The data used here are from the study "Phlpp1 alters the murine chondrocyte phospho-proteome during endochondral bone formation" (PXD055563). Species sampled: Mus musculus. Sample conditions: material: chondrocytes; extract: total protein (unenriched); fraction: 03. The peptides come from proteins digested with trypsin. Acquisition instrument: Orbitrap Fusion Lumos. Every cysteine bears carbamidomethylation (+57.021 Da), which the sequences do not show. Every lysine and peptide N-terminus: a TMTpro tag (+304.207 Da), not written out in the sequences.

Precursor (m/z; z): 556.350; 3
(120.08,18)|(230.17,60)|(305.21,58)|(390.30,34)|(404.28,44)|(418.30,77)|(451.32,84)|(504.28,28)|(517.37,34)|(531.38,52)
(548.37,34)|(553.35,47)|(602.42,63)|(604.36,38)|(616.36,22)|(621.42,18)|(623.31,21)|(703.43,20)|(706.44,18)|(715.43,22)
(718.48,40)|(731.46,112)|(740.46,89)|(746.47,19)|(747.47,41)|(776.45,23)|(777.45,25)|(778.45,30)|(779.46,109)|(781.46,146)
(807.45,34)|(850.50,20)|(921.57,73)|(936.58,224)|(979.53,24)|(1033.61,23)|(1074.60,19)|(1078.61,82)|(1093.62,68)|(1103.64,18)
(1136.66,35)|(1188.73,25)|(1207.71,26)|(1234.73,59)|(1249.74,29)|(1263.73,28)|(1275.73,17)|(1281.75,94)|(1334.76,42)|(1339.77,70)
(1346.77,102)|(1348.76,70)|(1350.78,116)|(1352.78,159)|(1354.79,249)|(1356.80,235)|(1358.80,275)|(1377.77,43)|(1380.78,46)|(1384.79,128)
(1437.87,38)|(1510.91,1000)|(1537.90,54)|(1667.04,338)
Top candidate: unassigned
Measured neutral mass: 1666.028 Da